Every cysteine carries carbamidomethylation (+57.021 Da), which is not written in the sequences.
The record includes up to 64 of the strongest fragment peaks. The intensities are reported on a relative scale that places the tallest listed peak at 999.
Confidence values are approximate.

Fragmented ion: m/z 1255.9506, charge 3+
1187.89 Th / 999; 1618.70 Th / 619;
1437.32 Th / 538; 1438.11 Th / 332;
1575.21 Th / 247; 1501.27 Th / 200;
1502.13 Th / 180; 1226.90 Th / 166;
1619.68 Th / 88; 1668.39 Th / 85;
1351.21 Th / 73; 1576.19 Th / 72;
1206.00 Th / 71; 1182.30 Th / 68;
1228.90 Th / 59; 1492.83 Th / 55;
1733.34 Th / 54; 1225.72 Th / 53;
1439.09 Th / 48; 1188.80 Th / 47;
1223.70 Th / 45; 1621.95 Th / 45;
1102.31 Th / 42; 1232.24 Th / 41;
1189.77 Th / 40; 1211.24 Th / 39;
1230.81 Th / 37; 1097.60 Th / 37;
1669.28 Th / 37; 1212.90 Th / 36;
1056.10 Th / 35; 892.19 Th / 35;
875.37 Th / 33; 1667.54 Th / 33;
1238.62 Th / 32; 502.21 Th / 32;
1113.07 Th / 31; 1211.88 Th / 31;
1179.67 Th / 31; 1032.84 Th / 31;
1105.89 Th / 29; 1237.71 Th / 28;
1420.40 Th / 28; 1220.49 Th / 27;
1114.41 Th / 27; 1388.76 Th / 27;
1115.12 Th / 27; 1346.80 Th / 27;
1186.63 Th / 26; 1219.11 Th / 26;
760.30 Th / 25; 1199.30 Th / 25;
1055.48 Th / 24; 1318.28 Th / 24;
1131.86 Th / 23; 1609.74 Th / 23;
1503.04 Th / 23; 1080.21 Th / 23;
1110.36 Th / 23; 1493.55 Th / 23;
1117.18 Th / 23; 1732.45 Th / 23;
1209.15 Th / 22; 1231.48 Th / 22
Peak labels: 1388.76 is y27 2+, 1437.32 is y28 2+, 1501.27 is y29 2+, 1575.21 is y30 2+, 1618.70 is y31 2+, 1187.89 is y34 3+, 875.37 is b8-NH3
Suggested sequence: GFPEVSFQPTSVVVVTWESVAPYGGPSSSPAEEGKR isolated at M+1 (55%)
Measured neutral mass: 3764.830 Da (M+1 peak)

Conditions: The protease used was trypsin. Fragmentation = CID. Fragment m/z values are accurate only to about 0.5.